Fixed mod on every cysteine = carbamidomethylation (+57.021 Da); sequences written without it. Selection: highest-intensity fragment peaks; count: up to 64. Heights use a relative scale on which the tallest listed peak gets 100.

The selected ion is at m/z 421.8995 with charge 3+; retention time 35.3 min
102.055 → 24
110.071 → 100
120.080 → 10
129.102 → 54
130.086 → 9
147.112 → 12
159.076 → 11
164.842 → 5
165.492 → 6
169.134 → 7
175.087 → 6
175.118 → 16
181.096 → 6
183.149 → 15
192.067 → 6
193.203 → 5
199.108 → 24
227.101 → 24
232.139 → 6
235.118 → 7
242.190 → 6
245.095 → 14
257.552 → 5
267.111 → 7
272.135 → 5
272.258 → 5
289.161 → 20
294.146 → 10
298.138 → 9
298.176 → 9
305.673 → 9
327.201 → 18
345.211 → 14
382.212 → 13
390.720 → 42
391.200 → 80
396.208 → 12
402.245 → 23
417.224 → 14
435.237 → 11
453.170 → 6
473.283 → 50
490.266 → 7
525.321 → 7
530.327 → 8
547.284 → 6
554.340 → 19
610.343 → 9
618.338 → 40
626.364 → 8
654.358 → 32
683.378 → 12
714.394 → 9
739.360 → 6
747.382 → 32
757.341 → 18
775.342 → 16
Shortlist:
1. TGRPIEHAINR (90%)
PTMs: none | Calculated monoisotopic mass: 1262.6844 Da | Mass error: -6.1 ppm | Bonds covered: 7 of 10 | Measured neutral mass: 1262.677 Da
Peak labels:
y1+: 175.118
y2+: 289.161
y3+: 402.245
y4+: 473.283
y5+: 610.343
y5++: 305.673
b2+: 159.076
b5+: 525.321
b6+: 654.358
b7++: 396.208
y2-NH3+: 272.135
a6+: 626.364
imm. E: 102.055
imm. H: 110.071

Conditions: Peptides were generated by digestion with trypsin. The peptide ions were fragmented by HCD; the mass spectrometer was Orbitrap Exploris 480.